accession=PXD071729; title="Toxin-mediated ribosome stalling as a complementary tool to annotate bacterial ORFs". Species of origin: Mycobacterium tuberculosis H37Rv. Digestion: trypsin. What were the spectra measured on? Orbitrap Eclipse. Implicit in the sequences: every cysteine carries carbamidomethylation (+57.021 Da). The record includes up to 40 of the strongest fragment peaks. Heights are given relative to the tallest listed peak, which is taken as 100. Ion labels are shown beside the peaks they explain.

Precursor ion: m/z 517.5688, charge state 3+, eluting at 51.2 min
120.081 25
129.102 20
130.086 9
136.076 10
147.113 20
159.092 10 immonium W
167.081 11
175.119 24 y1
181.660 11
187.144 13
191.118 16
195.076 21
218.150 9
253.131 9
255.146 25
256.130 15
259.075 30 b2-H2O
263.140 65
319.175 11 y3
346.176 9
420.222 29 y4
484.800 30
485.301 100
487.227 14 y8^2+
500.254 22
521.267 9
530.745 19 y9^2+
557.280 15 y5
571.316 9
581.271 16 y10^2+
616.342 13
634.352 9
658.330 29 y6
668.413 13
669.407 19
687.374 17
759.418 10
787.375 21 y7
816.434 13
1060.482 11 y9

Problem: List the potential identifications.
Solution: EM(ox)LTSWETHTSGR
Probability correct: 99%

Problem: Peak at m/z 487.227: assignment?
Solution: That's y8^2+ at m/z 487.227, in other words the last 8 residues (WETHTSGR), charge 2+.

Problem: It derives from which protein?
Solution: Phenyloxazoline synthase MbtB (mbtB, P9WQ63), residues 1373 to 1385.